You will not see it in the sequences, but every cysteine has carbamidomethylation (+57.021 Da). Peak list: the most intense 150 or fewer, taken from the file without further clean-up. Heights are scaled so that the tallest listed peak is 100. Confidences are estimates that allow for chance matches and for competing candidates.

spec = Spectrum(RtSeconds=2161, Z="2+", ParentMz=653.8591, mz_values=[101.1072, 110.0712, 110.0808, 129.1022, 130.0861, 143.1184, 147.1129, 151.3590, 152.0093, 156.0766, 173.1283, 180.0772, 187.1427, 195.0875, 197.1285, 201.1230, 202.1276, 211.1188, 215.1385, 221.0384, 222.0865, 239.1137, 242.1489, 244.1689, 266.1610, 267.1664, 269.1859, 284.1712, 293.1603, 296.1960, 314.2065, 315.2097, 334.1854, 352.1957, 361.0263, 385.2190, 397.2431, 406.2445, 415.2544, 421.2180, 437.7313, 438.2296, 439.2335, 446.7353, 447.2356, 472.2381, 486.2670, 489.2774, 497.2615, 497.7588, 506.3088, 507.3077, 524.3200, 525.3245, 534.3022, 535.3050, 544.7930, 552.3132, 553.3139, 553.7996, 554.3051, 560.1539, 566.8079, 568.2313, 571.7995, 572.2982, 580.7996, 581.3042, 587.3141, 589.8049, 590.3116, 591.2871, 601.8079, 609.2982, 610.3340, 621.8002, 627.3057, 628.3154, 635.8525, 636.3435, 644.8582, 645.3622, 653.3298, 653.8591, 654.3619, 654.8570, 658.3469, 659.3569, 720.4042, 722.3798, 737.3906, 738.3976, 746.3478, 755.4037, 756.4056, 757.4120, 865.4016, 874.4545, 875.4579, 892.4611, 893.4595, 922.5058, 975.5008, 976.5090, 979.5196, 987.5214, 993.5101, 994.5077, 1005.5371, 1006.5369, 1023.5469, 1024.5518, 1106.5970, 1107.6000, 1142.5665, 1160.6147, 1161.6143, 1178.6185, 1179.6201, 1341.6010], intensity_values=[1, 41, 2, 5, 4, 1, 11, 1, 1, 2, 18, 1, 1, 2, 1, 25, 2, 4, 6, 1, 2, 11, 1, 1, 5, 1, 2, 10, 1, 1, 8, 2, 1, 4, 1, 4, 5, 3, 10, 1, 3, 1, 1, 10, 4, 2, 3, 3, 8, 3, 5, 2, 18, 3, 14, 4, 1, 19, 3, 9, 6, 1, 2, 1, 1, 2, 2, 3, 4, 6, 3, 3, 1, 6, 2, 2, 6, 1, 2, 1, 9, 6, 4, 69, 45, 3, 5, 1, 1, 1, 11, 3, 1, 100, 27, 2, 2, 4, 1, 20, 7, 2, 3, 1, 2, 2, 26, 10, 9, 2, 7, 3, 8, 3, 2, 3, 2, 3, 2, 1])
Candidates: {"SLITHPATTTHK": 0.99}
Theoretical neutral mass: 1305.7041 Da; Mass error: -0.3 ppm; Share of listed intensity explained: 89%; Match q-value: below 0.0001; Observed mass: 1305.704 Da
Peak annotations: y7 755.4037, precursor 2+ 653.8591, precursor 2+ 13C 654.3619, immonium H 110.0712, y7 13C 756.4056, y9 993.5101, b2 201.1230, y8 892.4611, b5 552.3132, a5 524.3200, a2 173.1283, b5-H2O 534.3022, y7-H2O 737.3906, y1 147.1129, int TH 239.1137, y2 284.1712, y8 2+ 446.7353, b4 415.2544, y9 13C 994.5077, precursor-H2O 2+ 644.8582, b10-H2O 1005.5371, y10 2+ 553.7996, b3 314.2065, y9 2+ 497.2615, y10 1106.5970, y8 13C 893.4595, b10 1023.5469, precursor-H2O 2+ 13C 645.3622, y10 2+ 13C 554.3051, int PATTTH 609.2982, int IT 215.1385, y1-H2O 129.1022, b4-H2O 397.2431, y2-H2O 266.1610, y6 658.3469, int ITH 352.1957, b5-H2O 13C 535.3050, y1-NH3 130.0861, y8-H2O 874.4545, y5 587.3141, y3 385.2190, int TH-CO 211.1188, y8 2+ 13C 447.2356, y7-H2O 13C 738.3976, b5 13C 553.3139, y8-H2O 2+ 437.7313, y9 2+ 13C 497.7588, b11 1160.6147, y4 486.2670, b10 13C 1024.5518, y10 13C 1107.6000, b11 2+ 13C 581.3042, a5 13C 525.3245, y9-H2O 975.5008, b2 13C 202.1276, b10-H2O 13C 1006.5369, b11 13C 1161.6143, b11 2+ 580.7996, y7 13C2 757.4120, b3 13C 315.2097, b11-H2O 2+ 13C 572.2982, int PATTT 472.2381, b9 922.5058, b7 720.4042, int IT-CO 187.1427, y8-H2O 2+ 13C 438.2296, b11-H2O 2+ 571.7995, y10-H2O 2+ 544.7930, y9-H2O 13C 976.5090, int ITH-H2O 334.1854, y8-H2O 13C 875.4579, b3-H2O 296.1960, int IT-H2O 197.1285, immonium K 101.1072, y2-H2O 13C 267.1664

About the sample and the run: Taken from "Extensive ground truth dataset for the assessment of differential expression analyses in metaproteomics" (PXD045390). Digested with trypsin. Spectra were recorded on Orbitrap Exploris 480 using HCD fragmentation.